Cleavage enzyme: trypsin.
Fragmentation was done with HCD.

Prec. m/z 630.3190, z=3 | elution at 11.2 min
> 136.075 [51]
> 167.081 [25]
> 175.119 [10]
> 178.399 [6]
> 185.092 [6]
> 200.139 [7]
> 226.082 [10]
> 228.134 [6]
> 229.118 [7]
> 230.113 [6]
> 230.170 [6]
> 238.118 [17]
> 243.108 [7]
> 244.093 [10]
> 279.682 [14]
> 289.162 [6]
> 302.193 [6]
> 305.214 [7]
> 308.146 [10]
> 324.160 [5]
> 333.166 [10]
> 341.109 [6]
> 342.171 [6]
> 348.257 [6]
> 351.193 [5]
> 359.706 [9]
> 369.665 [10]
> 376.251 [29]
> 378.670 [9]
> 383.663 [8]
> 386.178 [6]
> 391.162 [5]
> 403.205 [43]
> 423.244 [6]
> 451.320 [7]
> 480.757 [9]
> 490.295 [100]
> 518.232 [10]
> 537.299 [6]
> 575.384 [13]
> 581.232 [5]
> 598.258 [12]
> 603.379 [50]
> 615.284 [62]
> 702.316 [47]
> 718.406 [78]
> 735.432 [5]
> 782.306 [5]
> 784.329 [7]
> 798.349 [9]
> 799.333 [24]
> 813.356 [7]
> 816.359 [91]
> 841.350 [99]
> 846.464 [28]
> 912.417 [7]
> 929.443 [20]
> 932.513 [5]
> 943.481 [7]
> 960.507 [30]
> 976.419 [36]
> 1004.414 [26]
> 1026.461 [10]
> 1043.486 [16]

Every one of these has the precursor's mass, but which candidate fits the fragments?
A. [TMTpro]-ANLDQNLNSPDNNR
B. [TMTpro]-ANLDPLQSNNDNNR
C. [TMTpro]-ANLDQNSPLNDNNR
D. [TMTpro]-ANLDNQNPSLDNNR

A, sequence [TMTpro]-ANLDQNLNSPDNNR. In terms of matched b and y ions, the counts are 16 for A, 8 for B, 12 for C and 10 for D.

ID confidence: confident
Interpreted peaks:
167.081,int SP-H2O
175.119,y_1
185.092,int SP
200.139,int NL-CO
228.134,int NL
229.118,int LD
243.108,int QN
244.093,int DQ
289.162,y_2
305.214,cleaved tag
308.146,y_5²⁺
348.257,a_1
376.251,b_1
386.178,y_3-NH3
403.205,y_3
490.295,b_2
518.232,y_4
575.384,a_3
598.258,y_5-NH3
603.379,b_3
615.284,y_5
702.316,y_6
718.406,b_4
798.349,y_7-H2O
799.333,y_7-NH3
816.359,y_7
846.464,b_5
912.417,y_8-NH3
929.443,y_8
932.513,a_6
943.481,b_6-NH3
960.507,b_6
1026.461,y_9-NH3
1043.486,y_9